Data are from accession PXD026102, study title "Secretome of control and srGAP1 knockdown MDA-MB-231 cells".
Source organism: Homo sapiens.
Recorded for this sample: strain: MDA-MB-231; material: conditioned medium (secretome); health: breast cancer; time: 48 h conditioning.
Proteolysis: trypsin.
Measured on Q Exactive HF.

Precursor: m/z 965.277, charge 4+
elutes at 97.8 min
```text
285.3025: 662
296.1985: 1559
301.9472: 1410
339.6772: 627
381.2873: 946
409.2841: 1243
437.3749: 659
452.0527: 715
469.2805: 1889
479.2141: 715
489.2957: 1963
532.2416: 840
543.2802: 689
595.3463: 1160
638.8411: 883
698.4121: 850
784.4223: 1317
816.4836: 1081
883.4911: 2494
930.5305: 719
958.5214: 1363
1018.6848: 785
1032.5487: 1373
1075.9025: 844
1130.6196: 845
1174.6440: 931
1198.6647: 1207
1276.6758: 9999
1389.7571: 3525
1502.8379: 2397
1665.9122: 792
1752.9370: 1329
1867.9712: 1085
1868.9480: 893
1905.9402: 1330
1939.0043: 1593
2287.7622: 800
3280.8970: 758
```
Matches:
* LGQAVLSDVLQAGC(cam)VPVVIADSYILPFSEVLDWKR [0.90]
PTMs: carbamidomethylation on C14
Calculated monoisotopic mass: 3857.0437 Da
Matched intensity: 67%
Protein: Exostosin-2 (EXT2, Q93063)
Species: Homo sapiens
Measured neutral mass: 3857.079 Da
Annotation: [(296.1985, "int(VPV)"), (409.2841, "int(PVVI)"), (469.2805, "b5"), (479.2141, "int(DSYI)"), (489.2957, "y3"), (595.3463, "int(PVVIAD)"), (638.8411, "y10(2+)"), (784.4223, "b8"), (816.4836, "y6"), (883.4911, "b9"), (1032.5487, "y8"), (1276.6758, "y10"), (1389.7571, "y11"), (1502.8379, "y12"), (1665.9122, "y13"), (1752.9370, "y14"), (1867.9712, "y15"), (1939.0043, "y16")]